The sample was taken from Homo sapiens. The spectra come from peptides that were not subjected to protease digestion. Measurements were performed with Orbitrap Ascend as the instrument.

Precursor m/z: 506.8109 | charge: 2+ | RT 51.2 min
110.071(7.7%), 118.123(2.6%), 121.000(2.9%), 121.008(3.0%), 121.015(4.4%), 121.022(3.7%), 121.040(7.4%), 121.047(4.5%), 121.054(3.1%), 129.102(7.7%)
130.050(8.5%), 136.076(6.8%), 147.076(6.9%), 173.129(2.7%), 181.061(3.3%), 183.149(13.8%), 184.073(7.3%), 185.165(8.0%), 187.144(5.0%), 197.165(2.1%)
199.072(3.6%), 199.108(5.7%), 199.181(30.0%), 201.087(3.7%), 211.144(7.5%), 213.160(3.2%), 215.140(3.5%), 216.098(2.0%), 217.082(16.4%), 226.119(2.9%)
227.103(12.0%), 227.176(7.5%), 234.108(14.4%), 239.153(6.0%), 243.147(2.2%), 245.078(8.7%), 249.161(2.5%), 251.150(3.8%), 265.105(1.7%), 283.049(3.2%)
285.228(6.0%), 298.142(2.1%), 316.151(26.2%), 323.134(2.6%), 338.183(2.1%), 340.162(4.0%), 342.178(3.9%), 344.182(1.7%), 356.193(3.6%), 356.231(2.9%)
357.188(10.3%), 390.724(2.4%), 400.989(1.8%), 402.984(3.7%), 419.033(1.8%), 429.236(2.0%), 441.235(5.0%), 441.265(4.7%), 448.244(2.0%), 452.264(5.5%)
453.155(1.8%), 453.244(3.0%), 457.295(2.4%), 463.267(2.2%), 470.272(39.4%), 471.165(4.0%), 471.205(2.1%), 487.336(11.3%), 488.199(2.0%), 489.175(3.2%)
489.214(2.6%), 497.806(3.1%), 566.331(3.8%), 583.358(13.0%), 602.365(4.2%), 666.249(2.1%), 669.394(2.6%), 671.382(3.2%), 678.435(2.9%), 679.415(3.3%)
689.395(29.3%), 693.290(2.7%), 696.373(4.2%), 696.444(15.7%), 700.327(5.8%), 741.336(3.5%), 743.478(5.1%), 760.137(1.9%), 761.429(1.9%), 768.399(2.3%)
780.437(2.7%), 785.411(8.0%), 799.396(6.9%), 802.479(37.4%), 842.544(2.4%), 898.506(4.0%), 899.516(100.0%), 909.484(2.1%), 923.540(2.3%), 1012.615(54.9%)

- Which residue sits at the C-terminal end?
  Leucine or isoleucine, L/I.

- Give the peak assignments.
  * 487.336 = y4
* 602.365 = y5 +D
* 689.395 = y6 +S
* 802.479 = y7 +L
* 211.144 = b2 +LP
* 441.265 = b8^2+
* 671.382 = y6-H2O
* 183.149 = a2
* 497.806 = prec-H2O^2+
* 1012.615 = prec
* 298.142 = internal LSD-H2O
* 316.151 = internal LSD

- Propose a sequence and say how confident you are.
  1. LPLSDARKL, probability 99%